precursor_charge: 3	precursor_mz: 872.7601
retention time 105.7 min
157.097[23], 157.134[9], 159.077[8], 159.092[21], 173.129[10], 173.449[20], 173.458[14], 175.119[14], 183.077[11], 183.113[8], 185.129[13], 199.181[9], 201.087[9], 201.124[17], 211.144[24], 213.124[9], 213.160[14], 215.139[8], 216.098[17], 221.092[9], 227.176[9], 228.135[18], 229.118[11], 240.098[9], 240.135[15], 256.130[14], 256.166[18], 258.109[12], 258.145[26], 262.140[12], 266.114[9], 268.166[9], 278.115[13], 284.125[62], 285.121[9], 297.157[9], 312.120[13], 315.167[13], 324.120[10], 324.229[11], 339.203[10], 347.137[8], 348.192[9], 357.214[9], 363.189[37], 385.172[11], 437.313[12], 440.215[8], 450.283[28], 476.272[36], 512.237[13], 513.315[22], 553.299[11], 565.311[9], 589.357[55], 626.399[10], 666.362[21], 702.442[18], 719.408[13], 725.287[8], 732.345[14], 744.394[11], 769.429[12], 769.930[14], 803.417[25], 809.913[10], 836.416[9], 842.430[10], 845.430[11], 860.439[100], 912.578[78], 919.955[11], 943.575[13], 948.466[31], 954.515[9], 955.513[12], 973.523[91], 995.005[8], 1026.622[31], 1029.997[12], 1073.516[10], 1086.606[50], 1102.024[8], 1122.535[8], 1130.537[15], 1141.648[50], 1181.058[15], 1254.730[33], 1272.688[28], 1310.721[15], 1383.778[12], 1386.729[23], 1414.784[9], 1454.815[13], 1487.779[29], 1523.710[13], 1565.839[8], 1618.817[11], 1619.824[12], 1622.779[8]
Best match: VGVTGGSYGGYMTNWIIGHTDRFK, 99%
Mods: none
Theoretical neutral mass: 2615.2591 Da
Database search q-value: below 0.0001
From protein: Peptidase, S9A/B/C family, catalytic domain protein (dap2, D5RCG9)
Residues: 514-537
Species: Fusobacterium nucleatum
Observed mass: 2615.258 Da
Residues the ladder does not order: V1-G2, G10-Y11, R22-K24
Peak identities: 157.097: b2, 159.092: Imm-W, 216.098: int TGG, 240.135: int GVT-H2O, 256.166: b3, 258.145: int GVT, 278.115: int YGG, 315.167: int GVTG, 339.203: b4-H2O, 347.137: int MTN, 357.214: b4, 450.283: y3, 565.311: y4, 666.362: y5, 744.394: y12++, 803.417: y6, 809.913: y13++, 842.430: y7-H2O, 860.439: y7, 919.955: y15++, 948.466: y16++, 955.513: y8-H2O, 973.523: y8, 1029.997: y17++, 1073.516: y18++, 1086.606: y9, 1102.024: y19++, 1130.537: y20++, 1181.058: y21++, 1272.688: y10, 1386.729: y11, 1487.779: y12, 1618.817: y13, 1619.824: y13 isotope

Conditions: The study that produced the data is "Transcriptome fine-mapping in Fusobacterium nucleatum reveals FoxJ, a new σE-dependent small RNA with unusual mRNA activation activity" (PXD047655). Organism(s): Fusobacterium nucleatum subsp. nucleatum ATCC 23726. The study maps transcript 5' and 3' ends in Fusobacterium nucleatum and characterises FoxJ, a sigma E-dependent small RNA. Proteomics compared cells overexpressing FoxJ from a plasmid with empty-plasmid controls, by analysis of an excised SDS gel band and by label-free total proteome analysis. Recorded for this sample: strain: ATCC 23726; material: cells; genome: NZ_CP028109.1. The proteins underwent trypsin digestion. How were the spectra acquired? On Orbitrap Fusion, using HCD.